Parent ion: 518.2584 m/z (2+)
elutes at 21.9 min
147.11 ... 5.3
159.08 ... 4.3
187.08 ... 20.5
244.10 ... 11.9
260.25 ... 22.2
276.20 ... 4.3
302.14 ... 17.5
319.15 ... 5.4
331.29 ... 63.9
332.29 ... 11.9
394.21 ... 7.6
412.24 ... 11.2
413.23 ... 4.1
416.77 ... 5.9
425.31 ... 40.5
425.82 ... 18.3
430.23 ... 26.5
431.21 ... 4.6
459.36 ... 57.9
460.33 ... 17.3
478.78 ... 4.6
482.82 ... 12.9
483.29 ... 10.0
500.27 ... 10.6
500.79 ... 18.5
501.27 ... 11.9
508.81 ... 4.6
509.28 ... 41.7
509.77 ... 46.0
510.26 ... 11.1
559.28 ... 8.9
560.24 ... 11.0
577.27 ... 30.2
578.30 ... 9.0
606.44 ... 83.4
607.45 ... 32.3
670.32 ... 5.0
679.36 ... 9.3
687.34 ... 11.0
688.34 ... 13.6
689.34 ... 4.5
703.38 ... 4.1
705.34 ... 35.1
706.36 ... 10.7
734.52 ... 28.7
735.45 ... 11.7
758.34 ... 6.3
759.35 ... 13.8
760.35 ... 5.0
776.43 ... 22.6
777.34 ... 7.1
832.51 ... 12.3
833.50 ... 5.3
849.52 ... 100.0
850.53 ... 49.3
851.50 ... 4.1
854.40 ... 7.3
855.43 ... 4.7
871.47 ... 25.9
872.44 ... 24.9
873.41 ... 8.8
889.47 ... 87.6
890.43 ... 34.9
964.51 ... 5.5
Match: ADDQFQALK
Reliability: high, 99%
PTMs: none
Precursor error: -1.0 ppm
Explained intensity: 80%
Cleavages seen: 8 of 8
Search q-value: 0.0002
From protein: Galactokinase (Blon_2062, B7GUI0)
Organism: Bifidobacterium longum
Measured neutral mass: 1034.502 Da
Order not shown by the fragments: none
Identified fragments:
  147.11 y1
  159.08 a2
  187.08 b2
  260.25 y2
  302.14 b3
  331.29 y3
  412.24 b4-H2O
  425.31 y7++
  430.23 b4
  431.21 b4 isotope
  459.36 y4
  460.33 y4 isotope
  482.82 y8++
  509.28 precursor-H2O++
  559.28 b5-H2O
  560.24 b5-NH3
  577.27 b5
  578.30 b5 isotope
  606.44 y5
  607.45 y5 isotope
  687.34 b6-H2O
  688.34 b6-NH3
  689.34 b6-NH3 isotope
  705.34 b6
  706.36 b6 isotope
  734.52 y6
  735.45 y6 isotope
  758.34 b7-H2O
  759.35 b7-NH3
  760.35 b7-NH3 isotope
  776.43 b7
  777.34 b7 isotope
  832.51 y7-NH3
  833.50 y7-NH3 isotope
  849.52 y7
  850.53 y7 isotope
  871.47 b8-H2O
  889.47 b8
  890.43 b8 isotope
  964.51 y8

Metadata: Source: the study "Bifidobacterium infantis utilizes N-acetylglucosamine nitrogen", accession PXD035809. Organisms in this study: Bifidobacterium longum subsp. infantis and Bifidobacterium longum subsp. infantis ATCC 15697 = JCM 1222 = DSM 20088. Mid-exponential cell pellets, PBS-washed, lysed in SDS and sonicated; S-Trap reduction, alkylation and trypsin digestion; ZipTip C18 cleanup; Easy-nLC 1000 nanoLC on Orbitrap Fusion, label-free, PEAKS search with 15N as a variable modification. Recorded for this sample: strain: ATCC 15697 (UMA 272); material: cells; medium: modified MRS with L-cysteine 0.03% only; time: mid-exponential phase. Cleavage enzyme: trypsin. Source instrument: Orbitrap Fusion. Fragment masses are of low resolution, good to about 0.5 m/z.